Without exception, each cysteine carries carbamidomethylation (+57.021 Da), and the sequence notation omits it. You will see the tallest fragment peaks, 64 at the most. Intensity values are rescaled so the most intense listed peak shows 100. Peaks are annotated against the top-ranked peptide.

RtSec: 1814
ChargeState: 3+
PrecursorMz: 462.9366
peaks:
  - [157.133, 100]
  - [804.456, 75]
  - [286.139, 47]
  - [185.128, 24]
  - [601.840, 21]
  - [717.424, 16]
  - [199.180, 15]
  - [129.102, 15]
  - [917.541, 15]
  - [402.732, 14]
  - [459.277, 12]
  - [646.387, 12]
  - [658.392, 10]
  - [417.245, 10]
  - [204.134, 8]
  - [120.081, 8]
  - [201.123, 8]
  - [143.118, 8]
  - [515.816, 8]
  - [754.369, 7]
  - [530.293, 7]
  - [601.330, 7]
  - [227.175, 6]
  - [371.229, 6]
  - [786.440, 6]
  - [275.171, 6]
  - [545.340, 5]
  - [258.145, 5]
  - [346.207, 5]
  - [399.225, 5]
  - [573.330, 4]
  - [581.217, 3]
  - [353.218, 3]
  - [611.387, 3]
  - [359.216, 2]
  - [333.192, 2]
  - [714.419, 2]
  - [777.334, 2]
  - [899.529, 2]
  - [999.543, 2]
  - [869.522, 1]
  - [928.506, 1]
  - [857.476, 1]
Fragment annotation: 204.134: y2+ +GK | 275.171: y3+ +A | 346.207: y4+ +A | 417.245: y5+ +A | 545.340: y6+ +K | 646.387: y7+ +T | 717.424: y8+ +A | 359.216: y8++ | 804.456: y9+ +S | 402.732: y9++ | 917.541: y10+ +I | 459.277: y10++ | 515.816: y11++ +L | 573.330: y12++ +D | 601.840: y13++ +G | 185.128: b2+ +AL | 129.102: y1-H2O+ | 258.145: y3-NH3+ | 786.440: y9-H2O+ | 899.529: y10-H2O+ | 157.133: a2+ | 199.180: int LI-CO | 201.123: int IS | 227.175: int LI | 286.139: int LGD | 399.225: int LGDL
Possible peptides:
1) ALGDLISATKAAAGK, probability 0.99
Formula: C60H107N17O20
Intensity explained: 86%
Cleavages seen: 12 of 14
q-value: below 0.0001
Precursor neutral mass: 1385.788 Da
Order not fixed by the main ion series: A1-L2, G14-K15

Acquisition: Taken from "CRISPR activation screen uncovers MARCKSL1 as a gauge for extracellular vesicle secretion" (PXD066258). Taxonomy: Homo sapiens. TurboID streptavidin pull-down gel bands; reduction, alkylation, in-gel trypsin digestion. Proteolysis was carried out with trypsin. Fragmentation = HCD.